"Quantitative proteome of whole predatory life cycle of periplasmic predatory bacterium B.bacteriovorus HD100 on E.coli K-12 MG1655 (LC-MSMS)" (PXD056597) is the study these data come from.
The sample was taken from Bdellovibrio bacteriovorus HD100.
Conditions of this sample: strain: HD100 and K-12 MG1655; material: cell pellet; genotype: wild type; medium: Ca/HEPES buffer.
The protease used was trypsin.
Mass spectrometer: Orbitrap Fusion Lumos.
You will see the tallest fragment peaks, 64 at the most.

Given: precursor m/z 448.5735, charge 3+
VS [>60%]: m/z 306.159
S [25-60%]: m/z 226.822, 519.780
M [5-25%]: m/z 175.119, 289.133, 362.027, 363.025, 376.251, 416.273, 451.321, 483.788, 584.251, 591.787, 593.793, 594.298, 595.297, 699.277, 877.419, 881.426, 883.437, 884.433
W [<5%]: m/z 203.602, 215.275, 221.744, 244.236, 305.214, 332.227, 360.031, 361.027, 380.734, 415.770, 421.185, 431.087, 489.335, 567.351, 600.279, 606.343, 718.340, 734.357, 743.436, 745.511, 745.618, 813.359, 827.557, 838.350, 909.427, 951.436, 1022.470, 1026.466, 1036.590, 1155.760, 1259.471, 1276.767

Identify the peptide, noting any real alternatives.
{"(+304.21)-ALRDYDMR": "near certain, 99%"}

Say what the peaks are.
[(175.119, "y1"), (289.133, "y2-NH3"), (305.214, "whole tag"), (306.159, "y2"), (376.251, "b1"), (380.734, "b4++"), (421.185, "y3"), (489.335, "b2"), (519.780, "b6++"), (584.251, "y4"), (699.277, "y5"), (743.436, "b4-NH3"), (838.350, "y6-NH3"), (951.436, "y7-NH3")]

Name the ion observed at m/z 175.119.
The m/z 175.119 peak is y1, meaning the last residue (R), charge 1+.

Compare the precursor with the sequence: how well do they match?
The mass error is -0.1 ppm, as the calculated m/z is 448.5735.

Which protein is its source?
Imidazolonepropionase (hutI, Q6MJP9), residues 72 to 79.